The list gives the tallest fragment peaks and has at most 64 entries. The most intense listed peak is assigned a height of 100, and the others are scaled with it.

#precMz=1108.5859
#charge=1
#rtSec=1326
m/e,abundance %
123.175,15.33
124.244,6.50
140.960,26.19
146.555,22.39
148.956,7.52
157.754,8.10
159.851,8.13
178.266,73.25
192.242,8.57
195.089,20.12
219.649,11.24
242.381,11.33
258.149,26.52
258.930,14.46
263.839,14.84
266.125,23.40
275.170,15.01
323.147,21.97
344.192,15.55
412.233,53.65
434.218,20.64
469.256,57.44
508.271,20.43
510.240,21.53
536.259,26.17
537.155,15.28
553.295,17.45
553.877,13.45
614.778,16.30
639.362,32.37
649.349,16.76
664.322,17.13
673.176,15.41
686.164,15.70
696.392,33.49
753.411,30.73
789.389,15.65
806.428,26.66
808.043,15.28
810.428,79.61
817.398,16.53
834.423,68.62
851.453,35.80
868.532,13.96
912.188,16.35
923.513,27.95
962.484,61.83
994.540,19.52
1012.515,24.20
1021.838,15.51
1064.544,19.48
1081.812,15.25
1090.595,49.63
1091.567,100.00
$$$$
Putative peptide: NAIGGGGIGHQK [secure]
Mods: none; Molecular formula: C46H77N17O15; Cleavages seen: 10 of 11; Taxon: Homo sapiens; Neutral mass: 1107.579 Da; Residues whose order the peaks leave open: G7-I8
Peak annotations: 275.170: y2, 412.233: y3, 469.256: y4, 639.362: y6, 696.392: y7, 753.411: y8, 810.428: y9, 923.513: y10, 994.540: y11, 834.423: b10, 962.484: b11, 510.240: b7-17, 817.398: b10-17, 806.428: a10, 1090.595: p-18, 1091.567: p-17, 195.089: internal GH, 266.125: internal HQ, 323.147: internal GHQ

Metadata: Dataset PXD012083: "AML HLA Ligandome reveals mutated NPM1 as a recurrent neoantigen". Source species: Homo sapiens. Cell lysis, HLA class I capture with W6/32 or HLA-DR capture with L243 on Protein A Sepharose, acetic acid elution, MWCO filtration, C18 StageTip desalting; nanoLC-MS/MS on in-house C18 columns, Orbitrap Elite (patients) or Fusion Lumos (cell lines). Experimental condition: clinical group: acute myeloid leukemia; extract: HLA-bound peptides (immunoprecipitation). No enzymatic digestion preceded the measurement of these peptides. Fragmentation = HCD.